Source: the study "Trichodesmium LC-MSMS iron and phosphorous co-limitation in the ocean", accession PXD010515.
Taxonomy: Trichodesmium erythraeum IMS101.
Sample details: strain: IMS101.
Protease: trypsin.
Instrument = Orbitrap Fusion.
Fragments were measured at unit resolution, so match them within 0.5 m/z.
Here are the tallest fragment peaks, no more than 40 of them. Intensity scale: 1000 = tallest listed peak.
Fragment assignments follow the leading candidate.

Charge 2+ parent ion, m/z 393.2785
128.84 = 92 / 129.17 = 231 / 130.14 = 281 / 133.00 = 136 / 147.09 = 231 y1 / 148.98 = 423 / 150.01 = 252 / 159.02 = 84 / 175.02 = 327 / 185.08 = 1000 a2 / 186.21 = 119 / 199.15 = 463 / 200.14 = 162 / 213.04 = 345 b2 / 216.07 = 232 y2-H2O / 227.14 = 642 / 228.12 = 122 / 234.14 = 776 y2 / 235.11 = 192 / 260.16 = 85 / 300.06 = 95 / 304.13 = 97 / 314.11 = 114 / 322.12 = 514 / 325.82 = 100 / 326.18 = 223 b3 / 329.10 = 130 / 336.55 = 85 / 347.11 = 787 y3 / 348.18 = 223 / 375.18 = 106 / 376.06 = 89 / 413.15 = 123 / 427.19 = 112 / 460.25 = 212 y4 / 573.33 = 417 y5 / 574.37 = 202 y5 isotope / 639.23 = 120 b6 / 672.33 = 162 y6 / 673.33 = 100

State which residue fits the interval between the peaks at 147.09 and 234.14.
The peaks are 87.05 apart, matching serine (S) with residue mass 87.03.

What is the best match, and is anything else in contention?
LVLILSK
Reliability: 99%
Lower-ranked matches: -

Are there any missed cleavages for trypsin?
Missed cleavages: none.

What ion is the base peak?
At m/z 185.08 the ion is a2, which denotes the first 2 residues (LV), charge 1+, minus CO.

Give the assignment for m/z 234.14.
m/z 234.14 represents y2, namely the last 2 residues (SK), charge 1+.